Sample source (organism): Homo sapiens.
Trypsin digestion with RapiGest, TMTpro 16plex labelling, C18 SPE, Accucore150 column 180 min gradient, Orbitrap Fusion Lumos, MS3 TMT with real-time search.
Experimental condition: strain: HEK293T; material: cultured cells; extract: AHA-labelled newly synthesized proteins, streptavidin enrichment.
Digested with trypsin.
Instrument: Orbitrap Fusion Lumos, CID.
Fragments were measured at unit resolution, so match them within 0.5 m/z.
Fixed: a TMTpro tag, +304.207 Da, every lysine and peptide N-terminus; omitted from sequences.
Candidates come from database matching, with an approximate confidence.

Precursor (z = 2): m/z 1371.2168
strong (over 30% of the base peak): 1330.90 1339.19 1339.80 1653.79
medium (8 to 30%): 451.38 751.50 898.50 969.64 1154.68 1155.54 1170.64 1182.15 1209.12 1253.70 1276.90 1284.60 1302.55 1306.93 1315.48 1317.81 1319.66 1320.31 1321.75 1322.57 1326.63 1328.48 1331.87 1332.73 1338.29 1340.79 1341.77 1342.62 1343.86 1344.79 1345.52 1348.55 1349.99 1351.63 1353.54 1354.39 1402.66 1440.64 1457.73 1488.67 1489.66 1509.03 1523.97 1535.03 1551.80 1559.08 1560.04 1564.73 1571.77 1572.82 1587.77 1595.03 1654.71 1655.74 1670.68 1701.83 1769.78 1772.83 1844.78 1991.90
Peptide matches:
- M[Oxidation]NLASSFVNGFVNAAFGQDK: 0.99
Modifications: oxidation on M1
Precursor error: +1.8 ppm
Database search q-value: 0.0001
Protein: 26S proteasome non-ATPase regulatory subunit 2 (PSMD2, Q13200)
Residues: 370-389
Species: Homo sapiens
Precursor neutral mass: 2740.419 Da
Residues the ladder does not order: M1-A4, S5-V8, G17-D19
Peak labels: y1 at 451.38, y4 at 751.50, y5 at 898.50, y6 at 969.64, y8 at 1154.68, y8 iso1 at 1155.54, b8 at 1170.64, y9 at 1253.70, b9 at 1284.60, b10 at 1341.77, y11 at 1457.73, b11 at 1488.67, b11 iso1 at 1489.66, y12 at 1571.77, y12 iso1 at 1572.82, b12 at 1587.77, y13-17 at 1653.79, y13-17 iso1 at 1654.71, b13 at 1701.83, b14 at 1772.83, y16 at 1991.90